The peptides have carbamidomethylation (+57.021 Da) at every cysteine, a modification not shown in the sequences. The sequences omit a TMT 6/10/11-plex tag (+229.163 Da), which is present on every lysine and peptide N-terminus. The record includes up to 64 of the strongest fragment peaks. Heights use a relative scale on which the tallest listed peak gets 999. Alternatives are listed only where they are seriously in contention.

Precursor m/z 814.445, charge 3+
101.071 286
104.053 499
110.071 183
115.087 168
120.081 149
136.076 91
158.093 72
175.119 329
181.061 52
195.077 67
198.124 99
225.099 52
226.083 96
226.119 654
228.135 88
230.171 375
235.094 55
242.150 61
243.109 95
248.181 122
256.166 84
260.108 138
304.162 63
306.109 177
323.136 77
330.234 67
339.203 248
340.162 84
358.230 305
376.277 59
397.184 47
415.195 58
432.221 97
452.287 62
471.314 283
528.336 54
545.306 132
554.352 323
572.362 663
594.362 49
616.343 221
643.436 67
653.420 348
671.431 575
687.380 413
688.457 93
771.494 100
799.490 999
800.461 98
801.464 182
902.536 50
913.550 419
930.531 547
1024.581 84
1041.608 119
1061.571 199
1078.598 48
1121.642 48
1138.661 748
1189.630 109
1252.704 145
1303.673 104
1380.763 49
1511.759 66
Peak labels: [(101.071, "imm(Q)"), (104.053, "imm(M)"), (158.093, "y1-NH3"), (175.119, "y1"), (198.124, "int. PQ-CO"), (226.119, "int. PQ"), (228.135, "int. VQ"), (230.171, "tag ion"), (242.150, "int. QI"), (243.109, "int. QN"), (256.166, "int. LAA"), (260.108, "int. QM"), (304.162, "y2"), (330.234, "a1"), (339.203, "int. PQI"), (340.162, "int. QNP"), (358.230, "b1"), (415.195, "y3-NH3"), (432.221, "y3"), (452.287, "int. PQIL"), (471.314, "b2"), (545.306, "y4"), (554.352, "b3-H2O"), (572.362, "b3"), (594.362, "int. PQILAA"), (616.343, "y5"), (643.436, "a4"), (653.420, "b4-H2O"), (671.431, "b4"), (687.380, "y6"), (771.494, "a5"), (799.490, "b5"), (800.461, "y7"), (902.536, "a6"), (913.550, "y8"), (930.531, "b6"), (1024.581, "y9-NH3"), (1041.608, "y9"), (1061.571, "b7"), (1121.642, "y10-NH3"), (1138.661, "y10"), (1189.630, "b8"), (1252.704, "y11"), (1303.673, "b9"), (1380.763, "y12"), (1511.759, "b11-NH3")]
Best candidate: QLTVQMMQNPQILAALQER
Certainty: 0.99
Modifications: only the fixed ones
Monoisotopic mass: 2440.3133 Da
Intensity explained: 86%
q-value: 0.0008
Precursor neutral mass: 2440.313 Da
Order not shown by the fragments: none

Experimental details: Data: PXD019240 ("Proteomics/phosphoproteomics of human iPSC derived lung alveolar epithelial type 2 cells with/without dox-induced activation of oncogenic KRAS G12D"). The origin of the sample is Homo sapiens. Recorded for this sample: strain: iPSC line with NKX2-1 GFP and SFTPC tdTomato reporters; material: iPSC-derived alveolar epithelial type 2 cells; genotype: doxycycline-inducible KRAS G12D in AAVS1; extract: whole proteome; tmt mix: doxycycline vs vehicle. The proteins were cleaved with trypsin. The data come from Q Exactive HF-X. Where isotope peaks gave a fragment's charge, it was converted to its singly charged m/z.